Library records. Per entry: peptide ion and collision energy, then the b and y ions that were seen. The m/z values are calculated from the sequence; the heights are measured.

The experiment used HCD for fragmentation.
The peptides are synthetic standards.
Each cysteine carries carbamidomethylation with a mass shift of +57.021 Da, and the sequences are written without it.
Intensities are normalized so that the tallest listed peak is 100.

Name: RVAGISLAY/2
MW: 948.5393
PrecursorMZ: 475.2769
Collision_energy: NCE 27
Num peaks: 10
182.081 95 y1
253.118 42 y2
292.679 5 b6 2+
349.221 5 b7 2+
384.235 2 b4
384.740 2 b8 2+
497.319 15 b5
584.352 53 b6
697.436 100 b7
768.473 94 b8

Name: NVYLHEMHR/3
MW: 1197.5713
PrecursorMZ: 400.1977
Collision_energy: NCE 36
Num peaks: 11
156.593 2 y2 2+
175.119 68 y1
214.119 2 b2
312.178 20 y2
355.164 95 y5 2+
411.706 13 y6 2+
443.218 49 y3
493.237 5 y7 2+
572.261 100 y4
709.320 47 y5
822.404 10 y6

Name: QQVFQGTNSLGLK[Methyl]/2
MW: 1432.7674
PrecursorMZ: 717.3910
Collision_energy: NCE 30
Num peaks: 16
161.128 8 y1
257.124 26 b2
274.213 4 y2
331.234 16 y3
356.193 16 b3
444.318 6 y4
466.264 3 y9 2+
503.261 4 b4
539.798 6 y10 2+
645.393 9 y6
746.441 14 y7
803.462 100 y8
931.521 49 y9
1078.589 79 y10
1177.658 47 y11
1305.716 2 y12

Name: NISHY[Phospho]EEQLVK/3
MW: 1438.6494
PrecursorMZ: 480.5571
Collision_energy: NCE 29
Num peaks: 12
147.113 34 y1
228.134 5 b2
244.166 2 y4 2+
246.181 18 y2
359.265 11 y3
487.324 8 y4
563.252 12 y8 2+
606.768 100 y9 2+
616.366 7 y5
663.310 15 y10 2+
745.409 3 y6
988.439 15 y7

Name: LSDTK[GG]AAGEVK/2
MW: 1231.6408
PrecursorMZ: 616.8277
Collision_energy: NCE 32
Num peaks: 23
147.113 32 y1
201.123 22 b2
246.181 44 y2
316.150 9 b3
375.224 5 y3
408.732 9 y7 2+
417.198 8 b4
432.245 37 y4
459.256 28 y8 2+
503.282 58 y5
516.770 22 y9 2+
560.286 50 y10 2+
574.320 100 y6
659.336 8 b5
730.373 7 b6
801.410 6 b7
816.457 43 y7
858.432 2 b8
917.505 35 y8
987.474 10 b9
1032.532 48 y9
1086.543 4 b10
1119.564 42 y10